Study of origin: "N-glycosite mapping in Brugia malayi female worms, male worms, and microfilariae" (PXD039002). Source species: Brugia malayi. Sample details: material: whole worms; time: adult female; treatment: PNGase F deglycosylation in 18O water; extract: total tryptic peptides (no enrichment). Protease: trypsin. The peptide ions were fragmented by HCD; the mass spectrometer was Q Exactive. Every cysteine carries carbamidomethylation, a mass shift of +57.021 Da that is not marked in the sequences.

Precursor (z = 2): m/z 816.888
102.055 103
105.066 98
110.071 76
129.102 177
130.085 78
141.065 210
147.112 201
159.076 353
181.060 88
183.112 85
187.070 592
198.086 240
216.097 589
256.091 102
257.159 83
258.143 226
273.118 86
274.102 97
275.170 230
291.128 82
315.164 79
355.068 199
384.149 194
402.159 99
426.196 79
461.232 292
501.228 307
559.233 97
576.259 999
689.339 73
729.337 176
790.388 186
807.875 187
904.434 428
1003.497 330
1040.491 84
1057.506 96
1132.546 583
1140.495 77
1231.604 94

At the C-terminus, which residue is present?
Lysine, written K.

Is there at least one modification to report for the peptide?
Yes. What should be reported: deamidation on N11.

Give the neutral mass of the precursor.
The value is 1631.761 Da, the product of (m/z − 1.00728) and 2.

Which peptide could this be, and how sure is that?
GESQVEVNTIN(deam)GEQK 99%

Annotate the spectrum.
102.055 imm. E | 129.102 y1-H2O | 130.085 y1-NH3 | 147.112 y1 | 159.076 a2 | 187.070 b2 | 198.086 int(SQ-H2O) | 216.097 int(SQ) | 256.091 b3-H2O | 257.159 y2-H2O | 258.143 y2-NH3 | 274.102 b3 | 275.170 y2 | 315.164 int(SQV) | 384.149 b4-H2O | 402.159 b4 | 461.232 y4 | 501.228 b5 | 559.233 y5-NH3 | 576.259 y5 | 689.339 y6 | 729.337 b7 | 790.388 y7 | 807.875 precursor-H2O++ | 904.434 y8 | 1003.497 y9 | 1040.491 b10-NH3 | 1057.506 b10 | 1132.546 y10 | 1231.604 y11

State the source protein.
BMA-EEF-2 (bma-eef-2, A0A0H5S693), residues 91 to 105.